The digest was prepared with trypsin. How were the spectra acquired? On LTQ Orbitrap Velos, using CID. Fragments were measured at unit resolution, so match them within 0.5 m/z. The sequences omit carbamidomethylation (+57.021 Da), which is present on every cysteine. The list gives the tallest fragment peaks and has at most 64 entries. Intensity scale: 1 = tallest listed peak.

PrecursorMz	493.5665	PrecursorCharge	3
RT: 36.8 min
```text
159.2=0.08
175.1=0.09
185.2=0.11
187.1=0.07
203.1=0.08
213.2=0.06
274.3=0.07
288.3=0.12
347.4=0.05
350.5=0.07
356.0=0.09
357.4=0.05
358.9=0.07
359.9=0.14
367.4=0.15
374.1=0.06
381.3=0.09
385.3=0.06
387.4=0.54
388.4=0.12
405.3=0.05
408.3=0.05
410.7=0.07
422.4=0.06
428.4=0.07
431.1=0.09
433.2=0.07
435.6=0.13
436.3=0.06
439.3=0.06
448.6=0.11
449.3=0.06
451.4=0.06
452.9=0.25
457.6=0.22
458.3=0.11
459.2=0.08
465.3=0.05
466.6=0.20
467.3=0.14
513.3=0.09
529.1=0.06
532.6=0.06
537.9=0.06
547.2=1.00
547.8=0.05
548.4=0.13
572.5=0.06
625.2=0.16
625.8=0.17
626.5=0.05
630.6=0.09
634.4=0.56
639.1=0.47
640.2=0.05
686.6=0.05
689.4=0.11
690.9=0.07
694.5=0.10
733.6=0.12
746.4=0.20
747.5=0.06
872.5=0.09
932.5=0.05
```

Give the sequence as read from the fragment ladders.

The precursor m/z of 493.5665 at charge 3+ translates to a neutral mass of 1477.678 Da.

y series, C-terminal residue first, counted from water plus a proton (19.018):
y1 175.1: +156.1 = R
y2 288.3: +113.2 = L/I
y3 387.4: +99.1 = V
y5 733.6: +346.2 = a mass that would fit C(+57.02) + W
Remaining mass between the last y ion and MH+: 745.1 = a gap that this step does not resolve

Starting from a proton (1.007), the b series reads from the N-terminus:
b2 203.1: +202.1 = a mass that would fit A + M, or D + S, or T + T
b? 746.4: +543.3 = a gap that this step does not resolve
b? 932.5: +186.1 = W

From b 932.5, y 387.4 and the neutral mass: 159.8 = C(+57.02)

These singly charged ions give only part of the sequence: [202.1 Da][543.3 Da]WCVLR. Leu and Ile weigh the same, so both are written L.

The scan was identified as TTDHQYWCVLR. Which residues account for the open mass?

Gap 202.1 -> TT (202.095)
Gap 543.3 -> DHQY (543.208)
Calculated mass 1477.677 Da; observed 1477.678 Da.

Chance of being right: 99%
Fragment assignments:
| m/z | ion |
|---|---|
| 547.2 | b8²⁺ or y4 |
| 387.4 | y3 |
| 639.1 | y9²⁺ |
| 466.6 | b7²⁺ |
| 746.4 | b6 |
| 367.4 | y5²⁺ |
| 288.3 | y2 |
| 733.6 | y5 |
| 388.4 | y3 13C |
| 689.4 | y10²⁺ |
| 185.2 | b2-H2O |
| 175.1 | y1 |
| 159.2 | Imm-W |
| 203.1 | b2 |
| 274.3 | y4²⁺ |
| 747.5 | b6 13C |
| 932.5 | b7 |